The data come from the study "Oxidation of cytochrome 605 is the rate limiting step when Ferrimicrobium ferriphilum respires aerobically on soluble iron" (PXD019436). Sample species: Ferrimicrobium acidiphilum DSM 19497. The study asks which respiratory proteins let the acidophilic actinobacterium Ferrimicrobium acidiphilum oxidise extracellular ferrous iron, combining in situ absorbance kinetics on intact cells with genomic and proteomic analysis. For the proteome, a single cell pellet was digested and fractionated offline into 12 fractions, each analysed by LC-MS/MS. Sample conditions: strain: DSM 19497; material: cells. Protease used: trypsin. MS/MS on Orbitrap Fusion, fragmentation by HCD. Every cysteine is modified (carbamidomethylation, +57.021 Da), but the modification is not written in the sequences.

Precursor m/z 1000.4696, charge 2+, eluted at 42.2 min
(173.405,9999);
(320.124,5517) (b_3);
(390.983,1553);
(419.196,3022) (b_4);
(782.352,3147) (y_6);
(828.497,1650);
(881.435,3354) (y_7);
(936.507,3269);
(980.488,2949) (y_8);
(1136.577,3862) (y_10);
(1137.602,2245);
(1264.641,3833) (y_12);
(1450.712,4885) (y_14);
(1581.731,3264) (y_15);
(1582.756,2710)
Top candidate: DGFVMGEGAGVVVLEDYDK (90%)
Molecular formula: C88H134N20O31S
Error: +0.1 ppm
Explained intensity: 61%
Bonds covered: 8 of 18
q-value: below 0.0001
Protein: 3-oxoacyl-[acyl-carrier-protein] synthase 2 (fabF2, A0A0D8FRM2)
Location: 216-234
Taxon: Ferrimicrobium acidiphilum
Precursor neutral mass: 1998.925 Da